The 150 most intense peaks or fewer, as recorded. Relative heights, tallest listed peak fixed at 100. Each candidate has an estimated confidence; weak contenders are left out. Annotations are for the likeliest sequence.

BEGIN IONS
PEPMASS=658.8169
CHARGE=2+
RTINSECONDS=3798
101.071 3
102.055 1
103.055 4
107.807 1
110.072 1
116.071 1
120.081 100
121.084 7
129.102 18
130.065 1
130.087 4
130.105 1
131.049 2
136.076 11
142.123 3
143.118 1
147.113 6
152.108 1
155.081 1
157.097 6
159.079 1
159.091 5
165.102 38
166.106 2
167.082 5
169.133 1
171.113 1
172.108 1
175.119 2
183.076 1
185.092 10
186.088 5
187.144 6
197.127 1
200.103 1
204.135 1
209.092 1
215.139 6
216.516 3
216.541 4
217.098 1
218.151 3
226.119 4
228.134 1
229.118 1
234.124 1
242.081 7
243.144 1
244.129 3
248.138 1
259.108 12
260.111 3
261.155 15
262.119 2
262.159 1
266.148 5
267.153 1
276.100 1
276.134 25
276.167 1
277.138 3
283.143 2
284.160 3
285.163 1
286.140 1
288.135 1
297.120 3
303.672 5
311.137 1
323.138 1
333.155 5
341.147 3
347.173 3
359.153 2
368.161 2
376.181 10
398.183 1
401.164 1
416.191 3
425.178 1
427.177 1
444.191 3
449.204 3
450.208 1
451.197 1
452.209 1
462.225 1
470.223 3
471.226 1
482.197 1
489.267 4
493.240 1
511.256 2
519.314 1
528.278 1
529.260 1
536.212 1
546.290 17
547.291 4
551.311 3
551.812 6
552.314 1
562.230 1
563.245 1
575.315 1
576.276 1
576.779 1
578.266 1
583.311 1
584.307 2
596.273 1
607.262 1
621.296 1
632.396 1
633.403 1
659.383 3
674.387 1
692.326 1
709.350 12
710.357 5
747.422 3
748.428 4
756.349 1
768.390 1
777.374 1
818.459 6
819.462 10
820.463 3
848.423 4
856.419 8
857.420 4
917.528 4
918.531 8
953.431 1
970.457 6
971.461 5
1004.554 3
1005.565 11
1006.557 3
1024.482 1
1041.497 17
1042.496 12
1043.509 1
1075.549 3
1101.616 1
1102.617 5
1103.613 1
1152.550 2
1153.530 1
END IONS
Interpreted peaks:
147.11 y1
261.16 y2
376.18 y3
489.27 y4
546.29 y5
709.35 y6
856.42 y7
970.46 y8
1041.50 y9
276.13 b2
347.17 b3
129.10 y1-H2O
130.09 y1-NH3
243.14 y2-H2O
244.13 y2-NH3
359.15 y3-NH3
528.28 y5-H2O
529.26 y5-NH3
692.33 y6-NH3
953.43 y8-NH3
576.28 y10-H2O++
259.11 b2-NH3
444.19 b4-NH3
248.14 a2
143.12 int GL-CO
171.11 int GL
172.11 int QA-CO
186.09 int AN
200.10 int QA
229.12 int LD
234.12 int NF-CO
262.12 int NF
283.14 int FY-CO
286.14 int GLD
311.14 int FY
333.16 int ANF
368.16 int FYG
425.18 int NFY
449.20 int YGLD
101.07 immonium Q
120.08 immonium F
136.08 immonium Y
121.08 immonium F iso1
130.11 y1-H2O iso1
260.11 b2-NH3 iso1
262.16 y2 iso1
277.14 b2 iso1
450.21 int YGLD iso1
547.29 y5 iso1
576.78 y10-H2O++ iso1
710.36 y6 iso1
857.42 y7 iso1
971.46 y8 iso1
1042.50 y9 iso1
1043.51 y9 iso2
Putative peptide: FQANFYGLDNK 99%
Mods: none
Elemental formula: C61H85N15O18
Error: -0.3 ppm
Intensity explained: 57%
Bonds covered: 9 of 10
Protein match: DNA topoisomerase 1 (topA, A0AAX1K4Q7)
Position in protein: 222-232
Measured neutral mass: 1315.619 Da
Residues whose order the peaks leave open: F1-Q2
Probable second peptide in the scan: LTPSVADITTVAK (2+, m/z 658.38): b2 215.14, y2 218.15, y5 519.31, y6 632.40, y7 747.42, y8 818.46, y9 917.53, y10 1004.55, y11 1101.62

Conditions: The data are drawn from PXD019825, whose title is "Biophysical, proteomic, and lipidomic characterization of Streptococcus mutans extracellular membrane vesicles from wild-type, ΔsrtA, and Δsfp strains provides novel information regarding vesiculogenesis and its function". Source organism: Streptococcus mutans serotype C. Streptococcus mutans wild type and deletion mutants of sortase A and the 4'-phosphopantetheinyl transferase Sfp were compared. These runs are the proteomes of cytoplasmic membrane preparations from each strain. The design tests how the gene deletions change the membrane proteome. The sample: material: cytoplasmic membrane; medium: Terleckyj defined medium; genotype: wild type. Protein cleavage by trypsin. The instrument used was Q Exactive HF.